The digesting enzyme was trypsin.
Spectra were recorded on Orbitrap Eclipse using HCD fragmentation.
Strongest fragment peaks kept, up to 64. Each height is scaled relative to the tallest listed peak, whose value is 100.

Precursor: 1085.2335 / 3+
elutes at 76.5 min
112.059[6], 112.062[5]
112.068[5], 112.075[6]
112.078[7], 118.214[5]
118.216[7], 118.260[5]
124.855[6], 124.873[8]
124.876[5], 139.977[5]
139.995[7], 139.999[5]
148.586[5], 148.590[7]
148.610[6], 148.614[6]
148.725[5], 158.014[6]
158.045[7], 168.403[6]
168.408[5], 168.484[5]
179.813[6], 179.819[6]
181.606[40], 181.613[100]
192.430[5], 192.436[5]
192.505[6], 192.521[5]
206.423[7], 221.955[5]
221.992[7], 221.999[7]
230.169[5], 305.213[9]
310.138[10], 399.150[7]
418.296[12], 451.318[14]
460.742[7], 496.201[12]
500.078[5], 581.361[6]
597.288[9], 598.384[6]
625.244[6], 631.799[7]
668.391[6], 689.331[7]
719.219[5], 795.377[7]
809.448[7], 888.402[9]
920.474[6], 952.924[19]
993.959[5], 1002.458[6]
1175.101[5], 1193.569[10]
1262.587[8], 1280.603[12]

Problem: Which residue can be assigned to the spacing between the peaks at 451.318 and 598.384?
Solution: The two peaks differ by 147.066; this matches phenylalanine (F), residue mass 147.068.

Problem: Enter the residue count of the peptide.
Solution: Length: 24 residues.

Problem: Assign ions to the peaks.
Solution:
m/z 305.213: cleaved tag
m/z 310.138: internal-PPD
m/z 399.150: internal-PDAD
m/z 418.296: b1+
m/z 451.318: y1+
m/z 460.742: b5++
m/z 496.201: internal-PPDAD
m/z 581.361: b2+
m/z 597.288: b8++
m/z 598.384: y2+
m/z 625.244: internal-PPDADE
m/z 631.799: b9-H2O++
m/z 668.391: b3+
m/z 689.331: b10++
m/z 795.377: b12++
m/z 809.448: y4-NH3+
m/z 888.402: b14++
m/z 920.474: b5+
m/z 952.924: b15++
m/z 1002.458: b16++
m/z 1193.569: b8+
m/z 1262.587: b9-H2O+
m/z 1280.603: b9+

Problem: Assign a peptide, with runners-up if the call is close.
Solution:
1. [TMTpro]-IYSHDGTDSPPDADEVVIVLNNFK[TMTpro]	0.99

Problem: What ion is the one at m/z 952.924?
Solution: What appears at m/z 952.924 is b15++, namely the first 15 residues (IYSHDGTDSPPDADE), charge 2+.

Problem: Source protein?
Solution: UDP-glucose:glycoprotein glucosyltransferase 1 (UGGT1, Q9NYU2), residues 1178 to 1201.